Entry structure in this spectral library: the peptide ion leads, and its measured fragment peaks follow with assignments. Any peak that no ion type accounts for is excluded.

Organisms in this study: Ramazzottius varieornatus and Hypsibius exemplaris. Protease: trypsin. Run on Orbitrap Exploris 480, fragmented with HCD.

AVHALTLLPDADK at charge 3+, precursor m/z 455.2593
<pre>
* <mz>147.11</mz><i>18</i> "y1"
* <mz>213.09</mz><i>15</i> "int(PD)"
* <mz>262.14</mz><i>15</i> "y2"
* <mz>273.13</mz><i>35</i> "y5++"
* <mz>284.12</mz><i>10</i> "int(PDA)"
* <mz>308.17</mz><i>12</i> "b3"
* <mz>333.18</mz><i>22</i> "y3"
* <mz>379.21</mz><i>17</i> "b4"
* <mz>399.15</mz><i>25</i> "int(PDAD)"
* <mz>448.20</mz><i>21</i> "y4"
* <mz>492.29</mz><i>14</i> "b5"
* <mz>527.25</mz><i>11</i> "y5-H2O"
* <mz>545.26</mz><i>100</i> "y5"
* <mz>575.33</mz><i>33</i> "b6-H2O"
* <mz>593.34</mz><i>17</i> "b6"
* <mz>688.42</mz><i>32</i> "b7-H2O"
* <mz>706.42</mz><i>11</i> "b7"
</pre>
Certainty: secure

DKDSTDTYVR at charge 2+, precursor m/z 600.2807
<pre>
* <mz>175.12</mz><i>10</i> "y1"
* <mz>226.12</mz><i>29</i> "b2-H2O"
* <mz>227.10</mz><i>4</i> "b2-NH3"
* <mz>244.13</mz><i>15</i> "b2"
* <mz>274.19</mz><i>1</i> "y2"
* <mz>341.15</mz><i>7</i> "b3-H2O"
* <mz>342.13</mz><i>2</i> "b3-NH3"
* <mz>359.16</mz><i>18</i> "b3"
* <mz>437.25</mz><i>3</i> "y3"
* <mz>446.19</mz><i>3</i> "b4"
* <mz>529.23</mz><i>1</i> "b5-H2O"
* <mz>533.76</mz><i>2</i> "y9-H2O++"
* <mz>534.25</mz><i>3</i> "y9-NH3++"
* <mz>538.30</mz><i>19</i> "y4"
* <mz>542.77</mz><i>16</i> "y9++"
* <mz>547.24</mz><i>2</i> "b5"
* <mz>591.27</mz><i>10</i> "precursor-H2O++"
* <mz>653.33</mz><i>14</i> "y5"
* <mz>662.27</mz><i>2</i> "b6"
* <mz>754.37</mz><i>19</i> "y6"
* <mz>823.39</mz><i>3</i> "y7-H2O"
* <mz>841.40</mz><i>52</i> "y7"
* <mz>938.42</mz><i>6</i> "y8-H2O"
* <mz>956.43</mz><i>100</i> "y8"
</pre>
Certainty: secure

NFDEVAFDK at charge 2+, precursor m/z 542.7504
<pre>
* <mz>120.08</mz><i>73</i> "imm F"
* <mz>129.10</mz><i>18</i> "y1-H2O"
* <mz>130.09</mz><i>8</i> "y1-NH3"
* <mz>147.11</mz><i>19</i> "y1"
* <mz>234.12</mz><i>100</i> "a2"
* <mz>235.11</mz><i>9</i> "int(FD-CO)"
* <mz>245.08</mz><i>10</i> "int(DE)"
* <mz>263.10</mz><i>8</i> "int(FD)"
* <mz>334.14</mz><i>4</i> "int(AFD)"
* <mz>344.15</mz><i>14</i> "int(DEV)"
* <mz>377.15</mz><i>7</i> "b3"
* <mz>409.21</mz><i>30</i> "y3"
* <mz>415.18</mz><i>15</i> "int(DEVA)"
* <mz>480.25</mz><i>44</i> "y4"
* <mz>579.31</mz><i>24</i> "y5"
* <mz>690.35</mz><i>11</i> "y6-H2O"
* <mz>708.36</mz><i>27</i> "y6"
* <mz>805.37</mz><i>5</i> "y7-H2O"
* <mz>823.38</mz><i>83</i> "y7"
* <mz>970.46</mz><i>13</i> "y8"
</pre>
Certainty: secure

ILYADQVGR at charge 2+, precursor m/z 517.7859
<pre>
* <mz>136.08</mz><i>23</i> "imm Y"
* <mz>175.12</mz><i>5</i> "y1"
* <mz>199.18</mz><i>52</i> "a2"
* <mz>207.11</mz><i>6</i> "int(YA-CO)"
* <mz>227.18</mz><i>23</i> "b2"
* <mz>232.14</mz><i>4</i> "y2"
* <mz>235.11</mz><i>3</i> "int(YA)"
* <mz>244.09</mz><i>8</i> "int(DQ)"
* <mz>331.21</mz><i>3</i> "y3"
* <mz>390.24</mz><i>2</i> "b3"
* <mz>404.70</mz><i>4</i> "y7++"
* <mz>442.24</mz><i>2</i> "y4-NH3"
* <mz>459.27</mz><i>13</i> "y4"
* <mz>574.29</mz><i>20</i> "y5"
* <mz>645.33</mz><i>36</i> "y6"
* <mz>808.40</mz><i>100</i> "y7"
* <mz>921.48</mz><i>20</i> "y8"
</pre>
Certainty: secure